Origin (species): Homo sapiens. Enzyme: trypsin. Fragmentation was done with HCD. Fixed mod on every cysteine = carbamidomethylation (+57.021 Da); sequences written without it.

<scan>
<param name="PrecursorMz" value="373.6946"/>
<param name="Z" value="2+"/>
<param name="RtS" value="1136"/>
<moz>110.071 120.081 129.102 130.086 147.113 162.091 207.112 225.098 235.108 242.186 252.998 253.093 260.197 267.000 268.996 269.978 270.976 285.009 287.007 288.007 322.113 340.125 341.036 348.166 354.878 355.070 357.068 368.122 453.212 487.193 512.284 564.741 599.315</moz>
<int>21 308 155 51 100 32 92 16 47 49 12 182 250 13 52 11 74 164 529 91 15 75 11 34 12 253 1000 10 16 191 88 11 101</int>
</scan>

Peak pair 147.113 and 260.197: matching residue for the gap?
With a residue mass of 113.084, leucine or isoleucine (L/I) matches the gap of 113.084.

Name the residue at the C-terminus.
K, that is, lysine.

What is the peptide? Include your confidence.
FSHDLK
Conf.: highly likely, 95%
Also possible: none close

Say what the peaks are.
110.071: imm(H); 120.081: imm(F); 129.102: y1-H2O; 130.086: y1-NH3; 147.113: y1; 207.112: a2; 235.108: b2; 242.186: y2-H2O; 260.197: y2; 322.113: internal SHD-H2O; 340.125: internal SHD; 453.212: internal SHDL; 487.193: b4; 512.284: y4; 599.315: y5